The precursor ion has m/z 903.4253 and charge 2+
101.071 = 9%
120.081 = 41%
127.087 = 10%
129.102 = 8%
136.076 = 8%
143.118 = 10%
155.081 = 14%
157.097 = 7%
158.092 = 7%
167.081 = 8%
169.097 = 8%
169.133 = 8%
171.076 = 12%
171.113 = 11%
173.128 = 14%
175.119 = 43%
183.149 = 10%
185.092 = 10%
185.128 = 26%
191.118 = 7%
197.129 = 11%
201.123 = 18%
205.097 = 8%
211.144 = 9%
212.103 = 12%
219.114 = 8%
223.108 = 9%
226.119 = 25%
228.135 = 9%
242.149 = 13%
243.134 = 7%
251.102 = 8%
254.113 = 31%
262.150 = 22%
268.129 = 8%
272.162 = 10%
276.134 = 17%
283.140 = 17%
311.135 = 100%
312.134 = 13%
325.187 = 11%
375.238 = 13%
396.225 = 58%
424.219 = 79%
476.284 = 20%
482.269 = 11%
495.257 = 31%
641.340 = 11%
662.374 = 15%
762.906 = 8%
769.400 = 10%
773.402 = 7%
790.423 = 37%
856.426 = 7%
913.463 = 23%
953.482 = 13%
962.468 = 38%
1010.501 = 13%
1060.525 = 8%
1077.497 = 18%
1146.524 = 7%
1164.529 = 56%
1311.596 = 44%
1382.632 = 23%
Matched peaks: 175.119 is y1, 262.150 is y2, 375.238 is y3, 476.284 is y4, 790.423 is y6, 962.468 is y8, 1077.497 is y9, 1164.529 is y10, 1311.596 is y11, 1382.632 is y12, 254.113 is b3, 311.135 is b4, 424.219 is b5, 495.257 is b6, 158.092 is y1-NH3, 1146.524 is y10-H2O, 155.081 is a2, 226.119 is a3, 283.140 is a4, 396.225 is a5, 143.118 is GL-CO internal, 171.113 is GL internal, 173.128 is LS-CO internal, 185.128 is LA internal, 191.118 is AF-CO internal, 201.123 is LS internal, 219.114 is AF internal, 242.149 is AGL internal, 101.071 is imm(Q), 120.081 is imm(F)
Candidate: [Gln->pyro-Glu]-QAAGLAFSDGDQWTLSR
Estimated confidence: 99%
Share of listed intensity explained: 71% | Bonds covered: 12 of 16

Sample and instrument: Source organism: Homo sapiens. Sample conditions: material: breast tumour tissue (FFPE) spiked with super-SILAC mix. The spectra were recorded with HCD fragmentation.